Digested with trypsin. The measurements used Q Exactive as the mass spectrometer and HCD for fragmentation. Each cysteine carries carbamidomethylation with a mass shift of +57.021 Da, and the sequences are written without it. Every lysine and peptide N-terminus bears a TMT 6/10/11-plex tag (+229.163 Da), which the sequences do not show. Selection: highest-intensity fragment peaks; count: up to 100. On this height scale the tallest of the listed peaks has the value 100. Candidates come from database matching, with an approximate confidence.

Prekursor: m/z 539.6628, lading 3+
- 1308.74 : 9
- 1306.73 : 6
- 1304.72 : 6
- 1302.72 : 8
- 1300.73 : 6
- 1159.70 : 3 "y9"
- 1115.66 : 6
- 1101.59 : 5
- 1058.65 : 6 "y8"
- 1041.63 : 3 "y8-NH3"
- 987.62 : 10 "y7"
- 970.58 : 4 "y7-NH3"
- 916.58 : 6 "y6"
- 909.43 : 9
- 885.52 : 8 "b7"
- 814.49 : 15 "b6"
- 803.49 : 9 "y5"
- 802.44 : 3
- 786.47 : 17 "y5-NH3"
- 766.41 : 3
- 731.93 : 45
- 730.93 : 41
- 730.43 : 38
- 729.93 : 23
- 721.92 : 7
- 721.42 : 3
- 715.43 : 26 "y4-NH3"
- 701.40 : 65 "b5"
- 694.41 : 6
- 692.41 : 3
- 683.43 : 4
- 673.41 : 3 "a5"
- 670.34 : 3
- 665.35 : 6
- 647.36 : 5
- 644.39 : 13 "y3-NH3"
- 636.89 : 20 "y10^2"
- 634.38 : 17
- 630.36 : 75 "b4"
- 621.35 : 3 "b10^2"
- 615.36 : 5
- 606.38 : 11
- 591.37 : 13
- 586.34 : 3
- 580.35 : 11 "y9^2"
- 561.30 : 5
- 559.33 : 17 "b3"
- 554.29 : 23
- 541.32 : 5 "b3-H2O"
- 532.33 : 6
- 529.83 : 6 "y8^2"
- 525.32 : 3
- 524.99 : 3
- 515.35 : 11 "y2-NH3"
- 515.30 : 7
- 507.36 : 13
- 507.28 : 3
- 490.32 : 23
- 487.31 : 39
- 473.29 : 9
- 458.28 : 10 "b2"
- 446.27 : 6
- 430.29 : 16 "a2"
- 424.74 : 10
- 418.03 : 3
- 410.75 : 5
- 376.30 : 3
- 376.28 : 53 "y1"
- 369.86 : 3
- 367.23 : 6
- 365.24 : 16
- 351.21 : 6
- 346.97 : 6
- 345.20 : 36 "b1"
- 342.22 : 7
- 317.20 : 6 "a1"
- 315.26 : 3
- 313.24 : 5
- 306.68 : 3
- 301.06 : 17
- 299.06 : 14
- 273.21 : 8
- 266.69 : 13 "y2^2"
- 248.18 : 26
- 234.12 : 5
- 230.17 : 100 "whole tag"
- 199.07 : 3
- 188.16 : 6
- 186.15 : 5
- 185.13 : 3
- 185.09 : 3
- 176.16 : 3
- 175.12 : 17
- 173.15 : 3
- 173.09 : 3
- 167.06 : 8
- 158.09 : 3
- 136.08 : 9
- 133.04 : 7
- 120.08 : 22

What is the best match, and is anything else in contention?
1. DITAALAAERK (very strong)